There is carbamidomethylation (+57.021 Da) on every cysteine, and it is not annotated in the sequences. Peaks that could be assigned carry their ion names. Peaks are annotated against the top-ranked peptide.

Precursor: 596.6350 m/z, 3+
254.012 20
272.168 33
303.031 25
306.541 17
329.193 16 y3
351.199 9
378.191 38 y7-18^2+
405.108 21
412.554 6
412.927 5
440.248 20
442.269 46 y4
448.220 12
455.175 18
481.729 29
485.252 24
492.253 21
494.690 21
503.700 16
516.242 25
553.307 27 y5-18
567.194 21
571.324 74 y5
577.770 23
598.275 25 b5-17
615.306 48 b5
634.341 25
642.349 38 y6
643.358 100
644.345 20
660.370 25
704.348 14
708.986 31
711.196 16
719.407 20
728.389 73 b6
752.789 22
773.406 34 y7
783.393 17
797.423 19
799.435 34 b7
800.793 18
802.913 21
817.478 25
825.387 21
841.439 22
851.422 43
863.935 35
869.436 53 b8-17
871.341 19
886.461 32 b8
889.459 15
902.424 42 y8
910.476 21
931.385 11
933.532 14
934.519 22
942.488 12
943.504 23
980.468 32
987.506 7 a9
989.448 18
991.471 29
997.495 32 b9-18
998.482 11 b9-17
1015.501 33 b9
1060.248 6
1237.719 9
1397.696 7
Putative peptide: KTQEQLASEMAELT[Dehydrated]AR - 85%
Chemical formula: C74H126N22O27S
Precursor error: -2.9 ppm
Intensity explained: 37%
Protein's organism: Mus musculus
Measured neutral mass: 1786.883 Da
Stretches of unproven order: K1-Q5, T14-R16

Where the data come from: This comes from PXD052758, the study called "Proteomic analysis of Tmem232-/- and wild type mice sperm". The sample was prepared from Mus musculus. Conditions of this sample: material: sperm from caudal epididymis; time: 8 weeks old; multiplexed genotypes: Tmem232 knockout and wild type. Proteins were proteolysed with trypsin. MS/MS acquired on timsTOF Pro. Note that fragments of known charge are reported as if singly charged.